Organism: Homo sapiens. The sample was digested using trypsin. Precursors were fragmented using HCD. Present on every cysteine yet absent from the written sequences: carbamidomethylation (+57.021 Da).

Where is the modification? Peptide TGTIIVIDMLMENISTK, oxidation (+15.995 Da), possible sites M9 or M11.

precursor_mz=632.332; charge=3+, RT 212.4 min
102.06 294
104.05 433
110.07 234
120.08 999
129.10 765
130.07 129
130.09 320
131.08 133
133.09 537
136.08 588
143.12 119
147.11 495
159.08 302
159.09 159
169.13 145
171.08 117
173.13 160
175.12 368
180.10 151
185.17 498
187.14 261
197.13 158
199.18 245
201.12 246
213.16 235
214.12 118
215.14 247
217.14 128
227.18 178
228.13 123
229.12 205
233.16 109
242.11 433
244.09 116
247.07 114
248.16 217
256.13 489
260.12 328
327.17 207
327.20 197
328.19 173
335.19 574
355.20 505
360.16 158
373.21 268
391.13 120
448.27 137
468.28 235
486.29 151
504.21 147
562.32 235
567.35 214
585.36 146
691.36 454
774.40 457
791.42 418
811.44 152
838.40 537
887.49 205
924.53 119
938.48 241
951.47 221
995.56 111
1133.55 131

The observation of y7 at 838.40 and y8 at 951.47 is consistent with M11 and inconsistent with M9. Position of the modification: M11. Written out: TGTIIVIDMLM[+15.9949]ENISTK.

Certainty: 99%
Identified fragments:
  129.10 y1-H2O
  335.19 y3
  838.40 y7
  355.20 b4-H2O
  147.11 y1
  774.40 y7-CH4SO
  691.36 y6
  104.05 imm(M)
  242.11 b3-H2O
  260.12 b3
  130.09 y1-NH3
  159.08 b2
  102.06 imm(E)
  373.21 b4
  562.32 y5
  468.28 b5-H2O
  951.47 y8
  248.16 y2
  567.35 b6-H2O
  887.49 y8-CH4SO
  328.19 int(VID)
  159.09 y3-H2O++
  360.16 int(IDM)
  486.29 b5
  504.21 int(LM[+15.9949]EN)
  585.36 b6
  448.27 y4
  131.08 a2
  1133.55 y10-CH4SO
  391.13 int(M[+15.9949]EN)